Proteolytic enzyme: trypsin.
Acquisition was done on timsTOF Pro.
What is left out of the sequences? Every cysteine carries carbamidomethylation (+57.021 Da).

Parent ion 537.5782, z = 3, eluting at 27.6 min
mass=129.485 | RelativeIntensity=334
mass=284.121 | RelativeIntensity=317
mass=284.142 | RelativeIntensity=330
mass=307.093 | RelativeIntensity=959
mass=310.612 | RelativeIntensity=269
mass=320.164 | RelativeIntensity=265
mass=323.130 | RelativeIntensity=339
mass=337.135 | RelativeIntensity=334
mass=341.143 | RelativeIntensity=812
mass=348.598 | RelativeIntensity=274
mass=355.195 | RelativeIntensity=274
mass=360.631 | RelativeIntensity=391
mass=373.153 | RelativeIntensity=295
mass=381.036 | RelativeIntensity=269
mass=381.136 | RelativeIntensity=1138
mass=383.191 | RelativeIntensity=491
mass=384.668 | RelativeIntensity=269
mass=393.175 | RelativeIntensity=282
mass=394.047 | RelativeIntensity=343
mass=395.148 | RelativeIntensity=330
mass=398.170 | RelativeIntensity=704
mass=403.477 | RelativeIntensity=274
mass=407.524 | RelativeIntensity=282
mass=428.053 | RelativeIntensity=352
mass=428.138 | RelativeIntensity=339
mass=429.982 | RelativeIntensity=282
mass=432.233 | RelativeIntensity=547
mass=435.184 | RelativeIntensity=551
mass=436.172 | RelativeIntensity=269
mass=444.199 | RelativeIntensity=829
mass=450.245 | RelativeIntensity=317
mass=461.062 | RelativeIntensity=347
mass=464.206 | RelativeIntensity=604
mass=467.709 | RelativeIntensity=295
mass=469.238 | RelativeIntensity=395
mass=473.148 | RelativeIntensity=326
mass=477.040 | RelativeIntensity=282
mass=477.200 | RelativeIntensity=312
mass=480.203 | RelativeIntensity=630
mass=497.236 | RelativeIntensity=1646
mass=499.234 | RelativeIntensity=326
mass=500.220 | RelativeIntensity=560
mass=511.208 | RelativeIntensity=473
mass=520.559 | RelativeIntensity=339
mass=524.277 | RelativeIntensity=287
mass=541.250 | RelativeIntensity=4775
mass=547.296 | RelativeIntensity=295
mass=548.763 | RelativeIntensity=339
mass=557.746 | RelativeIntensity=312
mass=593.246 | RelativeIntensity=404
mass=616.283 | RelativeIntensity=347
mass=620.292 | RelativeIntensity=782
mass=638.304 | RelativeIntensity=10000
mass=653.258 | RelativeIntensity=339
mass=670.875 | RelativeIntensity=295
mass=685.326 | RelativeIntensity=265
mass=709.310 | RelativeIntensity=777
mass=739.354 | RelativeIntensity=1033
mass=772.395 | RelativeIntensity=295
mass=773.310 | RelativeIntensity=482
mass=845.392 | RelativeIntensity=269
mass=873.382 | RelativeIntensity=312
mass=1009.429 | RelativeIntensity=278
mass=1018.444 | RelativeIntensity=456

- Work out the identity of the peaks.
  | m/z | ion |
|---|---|
| 284.121 | int. PEG |
| 323.130 | b3-H2O |
| 341.143 | b3 |
| 381.136 | b4-NH3 |
| 383.191 | int. PEGV |
| 395.148 | int. PCH |
| 398.170 | b4 |
| 444.199 | y3 |
| 469.238 | a5 |
| 480.203 | b5-NH3 |
| 497.236 | b5 |
| 500.220 | y8-H2O²⁺ |
| 541.250 | y4 |
| 557.746 | y9²⁺ |
| 638.304 | y5 |
| 709.310 | b7 |
| 739.354 | y6 |

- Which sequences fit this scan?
  NPEGVPDYTPPCHK
Assignment confidence: very strong

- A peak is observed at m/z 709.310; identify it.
  At m/z 709.310 the ion is b7, which denotes the first 7 residues (NPEGVPD), charge 1+.

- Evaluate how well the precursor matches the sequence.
  The calculated m/z equals 537.5804; accordingly, the error equals -4.2 ppm.